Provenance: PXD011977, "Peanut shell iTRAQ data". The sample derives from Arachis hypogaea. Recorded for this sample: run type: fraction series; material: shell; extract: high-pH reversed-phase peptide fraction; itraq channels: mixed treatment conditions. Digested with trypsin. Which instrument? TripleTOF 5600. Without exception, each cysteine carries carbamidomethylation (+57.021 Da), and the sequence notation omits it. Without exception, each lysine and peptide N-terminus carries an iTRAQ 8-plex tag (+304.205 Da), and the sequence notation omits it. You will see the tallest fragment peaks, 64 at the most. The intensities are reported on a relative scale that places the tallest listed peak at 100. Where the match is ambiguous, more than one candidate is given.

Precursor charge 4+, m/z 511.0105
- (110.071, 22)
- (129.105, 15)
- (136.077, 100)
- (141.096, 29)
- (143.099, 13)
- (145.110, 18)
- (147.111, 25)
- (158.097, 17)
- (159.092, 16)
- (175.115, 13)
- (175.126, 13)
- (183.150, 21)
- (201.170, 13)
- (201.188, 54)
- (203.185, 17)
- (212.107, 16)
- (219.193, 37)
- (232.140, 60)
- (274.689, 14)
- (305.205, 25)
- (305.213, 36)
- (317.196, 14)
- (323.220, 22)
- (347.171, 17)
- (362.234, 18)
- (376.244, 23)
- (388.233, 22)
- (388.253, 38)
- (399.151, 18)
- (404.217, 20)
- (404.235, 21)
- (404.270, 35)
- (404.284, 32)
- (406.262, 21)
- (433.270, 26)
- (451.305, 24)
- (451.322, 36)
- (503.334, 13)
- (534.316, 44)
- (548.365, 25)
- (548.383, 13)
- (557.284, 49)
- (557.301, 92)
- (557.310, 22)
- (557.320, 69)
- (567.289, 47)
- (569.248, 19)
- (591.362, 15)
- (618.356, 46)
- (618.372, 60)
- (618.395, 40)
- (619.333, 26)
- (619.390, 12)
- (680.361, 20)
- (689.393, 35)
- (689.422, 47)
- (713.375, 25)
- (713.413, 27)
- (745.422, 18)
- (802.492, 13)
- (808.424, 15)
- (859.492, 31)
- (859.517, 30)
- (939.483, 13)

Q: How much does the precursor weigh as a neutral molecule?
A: (m/z − 1.00728) × 4 = 2040.013 Da.

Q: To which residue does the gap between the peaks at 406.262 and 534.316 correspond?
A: Peak-to-peak difference 128.054; matches glutamine (Q), residue mass 128.059.

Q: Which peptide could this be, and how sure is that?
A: TQPNIEDMGALYSAAR
ID confidence: confident, 99%

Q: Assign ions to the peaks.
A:
136.077  immonium Y
305.213  whole tag
317.196  y3
406.262  b1
534.316  b2
567.289  y5
680.361  y6
745.422  b4
808.424  y8
939.483  y9

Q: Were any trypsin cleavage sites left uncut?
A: No missed cleavages.